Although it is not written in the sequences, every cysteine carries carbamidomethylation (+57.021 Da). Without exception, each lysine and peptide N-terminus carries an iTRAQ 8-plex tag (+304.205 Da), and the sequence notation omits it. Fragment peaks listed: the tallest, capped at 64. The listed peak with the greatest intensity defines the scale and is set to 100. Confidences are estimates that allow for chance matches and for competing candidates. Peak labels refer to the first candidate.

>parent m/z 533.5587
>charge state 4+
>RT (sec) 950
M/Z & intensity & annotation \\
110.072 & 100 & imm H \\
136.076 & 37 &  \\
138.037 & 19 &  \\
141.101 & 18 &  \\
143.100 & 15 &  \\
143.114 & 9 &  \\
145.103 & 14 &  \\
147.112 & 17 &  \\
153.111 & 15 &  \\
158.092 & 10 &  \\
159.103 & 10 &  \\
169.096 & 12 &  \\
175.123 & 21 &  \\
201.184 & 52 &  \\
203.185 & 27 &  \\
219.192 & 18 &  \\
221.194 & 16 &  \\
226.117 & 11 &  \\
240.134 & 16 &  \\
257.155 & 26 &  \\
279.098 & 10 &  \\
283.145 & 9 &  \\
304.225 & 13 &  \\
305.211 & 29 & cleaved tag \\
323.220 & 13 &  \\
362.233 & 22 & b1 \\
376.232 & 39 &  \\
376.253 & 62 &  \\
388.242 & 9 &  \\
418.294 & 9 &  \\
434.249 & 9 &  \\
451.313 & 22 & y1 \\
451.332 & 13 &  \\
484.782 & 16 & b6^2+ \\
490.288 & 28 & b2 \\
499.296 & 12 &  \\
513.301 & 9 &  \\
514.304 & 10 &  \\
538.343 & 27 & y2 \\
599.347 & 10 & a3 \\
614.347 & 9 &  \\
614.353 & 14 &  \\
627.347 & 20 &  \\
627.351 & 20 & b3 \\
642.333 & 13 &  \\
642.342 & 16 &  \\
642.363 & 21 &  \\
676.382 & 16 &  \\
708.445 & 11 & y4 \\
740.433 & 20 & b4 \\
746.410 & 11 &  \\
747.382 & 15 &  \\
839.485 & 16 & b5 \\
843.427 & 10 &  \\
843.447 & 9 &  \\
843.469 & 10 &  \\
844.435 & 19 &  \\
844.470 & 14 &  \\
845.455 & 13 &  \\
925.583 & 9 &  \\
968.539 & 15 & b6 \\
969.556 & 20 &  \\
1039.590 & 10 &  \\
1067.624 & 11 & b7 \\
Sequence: GQHIVEVMPQGISK [fairly high, 90%]
Elemental formula: C80[13C]14H159N25[15N]2O26S | Calculated monoisotopic mass: 2130.2081 Da | Error: -1.1 ppm | Share of listed intensity explained: 30% | Bond coverage: 10 of 13 | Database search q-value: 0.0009 | Organism: Arachis hypogaea

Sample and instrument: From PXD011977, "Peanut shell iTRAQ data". The specimen is from Arachis hypogaea. The sample: run type: fraction series; material: shell; extract: high-pH reversed-phase peptide fraction; itraq channels: mixed treatment conditions. Peptides were generated by digestion with trypsin. Spectra from TripleTOF 5600.